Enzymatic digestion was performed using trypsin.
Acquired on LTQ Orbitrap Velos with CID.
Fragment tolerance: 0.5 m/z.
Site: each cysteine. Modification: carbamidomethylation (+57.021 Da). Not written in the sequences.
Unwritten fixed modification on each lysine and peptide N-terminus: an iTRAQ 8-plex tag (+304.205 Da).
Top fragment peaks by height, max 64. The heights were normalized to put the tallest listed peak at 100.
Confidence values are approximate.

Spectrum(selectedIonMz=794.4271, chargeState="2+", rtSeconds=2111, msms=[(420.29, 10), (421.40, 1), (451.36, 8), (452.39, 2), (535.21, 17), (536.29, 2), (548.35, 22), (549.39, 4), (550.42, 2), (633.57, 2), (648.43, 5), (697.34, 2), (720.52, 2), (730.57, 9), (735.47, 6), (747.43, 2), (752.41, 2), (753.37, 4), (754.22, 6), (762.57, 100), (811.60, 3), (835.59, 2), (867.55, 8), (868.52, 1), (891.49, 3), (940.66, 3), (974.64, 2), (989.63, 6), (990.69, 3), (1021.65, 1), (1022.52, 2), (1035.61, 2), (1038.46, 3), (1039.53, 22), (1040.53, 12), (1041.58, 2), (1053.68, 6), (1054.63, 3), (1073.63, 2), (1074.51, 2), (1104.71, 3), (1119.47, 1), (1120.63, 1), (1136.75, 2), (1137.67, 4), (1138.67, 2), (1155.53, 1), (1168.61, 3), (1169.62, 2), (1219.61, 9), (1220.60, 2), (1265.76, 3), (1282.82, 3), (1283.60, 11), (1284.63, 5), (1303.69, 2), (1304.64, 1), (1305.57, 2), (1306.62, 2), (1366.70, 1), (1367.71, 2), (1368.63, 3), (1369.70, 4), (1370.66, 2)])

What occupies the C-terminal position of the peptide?
K (lysine).

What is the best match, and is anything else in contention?
DDIENM(ox)VK
Reliability: 99%

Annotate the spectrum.
420.29 is b1, 421.40 is b1 13C, 451.36 is y1, 452.39 is y1 13C, 535.21 is b2, 536.29 is b2 13C, 550.42 is y2, 648.43 is b3, 697.34 is y3, 811.60 is y4, 891.49 is b5, 940.66 is y5, 1038.46 is b6, 1053.68 is y6, 1054.63 is y6 13C, 1137.67 is b7, 1138.67 is b7 13C, 1168.61 is y7, 1169.62 is y7 13C

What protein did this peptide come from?
Stress-70 protein, mitochondrial (Hspa9, P48721, Rattus norvegicus), residues 556 to 563.